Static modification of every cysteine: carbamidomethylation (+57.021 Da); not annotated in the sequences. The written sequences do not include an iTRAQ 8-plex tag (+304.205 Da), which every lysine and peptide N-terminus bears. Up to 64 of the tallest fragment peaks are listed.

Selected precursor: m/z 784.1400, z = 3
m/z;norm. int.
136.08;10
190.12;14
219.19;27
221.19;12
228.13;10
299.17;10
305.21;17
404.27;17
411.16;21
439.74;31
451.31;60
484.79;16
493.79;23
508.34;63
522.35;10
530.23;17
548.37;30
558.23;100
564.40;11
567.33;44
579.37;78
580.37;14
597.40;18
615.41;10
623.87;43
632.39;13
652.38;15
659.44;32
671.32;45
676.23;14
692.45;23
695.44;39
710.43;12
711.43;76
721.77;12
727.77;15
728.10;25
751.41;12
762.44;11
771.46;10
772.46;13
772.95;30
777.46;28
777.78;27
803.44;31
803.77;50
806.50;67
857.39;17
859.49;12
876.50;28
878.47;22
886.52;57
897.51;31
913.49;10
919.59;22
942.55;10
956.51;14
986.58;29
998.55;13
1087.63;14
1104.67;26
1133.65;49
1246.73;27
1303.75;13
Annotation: y1 +K = 451.31, y2 +G = 508.34, y3 +A = 579.37, y4 +L = 692.45, y5 +N = 806.50, y6 +L = 919.59, y8 +GQ = 1104.67, b1 +V = 404.27, b4 +LAA = 659.44, b7 +PTE = 986.58, b8 +F = 1133.65, b9 +I = 1246.73, b10 +G = 1303.75, y8-NH3 = 1087.63, internal-IGQ = 299.17
Putative peptide: VLAAPTEFIGQLNLAGK
Confidence: near certain, 99%
Chemical formula: C94[13C]14H180N26[15N]2O29
Theoretical neutral mass: 2349.3881 Da
Explained intensity: 31%
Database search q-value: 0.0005
Source protein: Hydroxylamine reductase (PTTT1_LOCUS12075, A0A8J9S2R2)
Taxon: Phaeodactylum tricornutum
Observed mass: 2349.398 Da
Order taken from the database: L2-A4, P5-E7

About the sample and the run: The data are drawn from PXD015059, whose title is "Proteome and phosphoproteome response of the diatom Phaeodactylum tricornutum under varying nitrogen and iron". The biological source of the sample is Phaeodactylum tricornutum. Sample details: material: cells. The peptides come from proteins digested with trypsin. The mass spectrometer was LTQ Orbitrap Velos.